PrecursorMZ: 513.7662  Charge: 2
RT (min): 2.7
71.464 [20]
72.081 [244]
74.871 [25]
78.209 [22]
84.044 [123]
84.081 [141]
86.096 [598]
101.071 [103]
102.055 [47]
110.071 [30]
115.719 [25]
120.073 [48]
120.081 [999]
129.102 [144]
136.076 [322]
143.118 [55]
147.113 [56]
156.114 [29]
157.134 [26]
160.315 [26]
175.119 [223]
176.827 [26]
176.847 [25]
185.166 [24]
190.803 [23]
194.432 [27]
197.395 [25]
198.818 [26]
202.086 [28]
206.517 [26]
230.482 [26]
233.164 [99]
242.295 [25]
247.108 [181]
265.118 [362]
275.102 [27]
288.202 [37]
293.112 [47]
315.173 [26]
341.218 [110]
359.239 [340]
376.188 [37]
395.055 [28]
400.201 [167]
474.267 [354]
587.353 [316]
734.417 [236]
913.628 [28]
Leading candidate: EYFLDALR
Confidence in the match: 0.99
Modified residues: none | Error: -0.3 ppm | Explained intensity: 68% | Source protein: Acetyl-coenzyme A carboxylase carboxyl transferase subunit alpha (accA, O25283) | Location: 278-285 | Residues whose order the peaks leave open: E1-Y2
Assigned peaks: 84.044 = E-H2O immonium, 86.096 = L/I immonium, 102.055 = a1, 120.081 = F immonium, 136.076 = Y immonium, 175.119 = y1, 265.118 = a2, 275.102 = b2-H2O, 288.202 = y2, 293.112 = b2, 359.239 = y3, 376.188 = int FLD, 474.267 = y4, 587.353 = y5, 734.417 = y6

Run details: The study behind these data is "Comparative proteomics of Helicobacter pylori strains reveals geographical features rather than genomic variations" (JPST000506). Sample details: organism: Helicobacter pylori. Digestion protease: trypsin.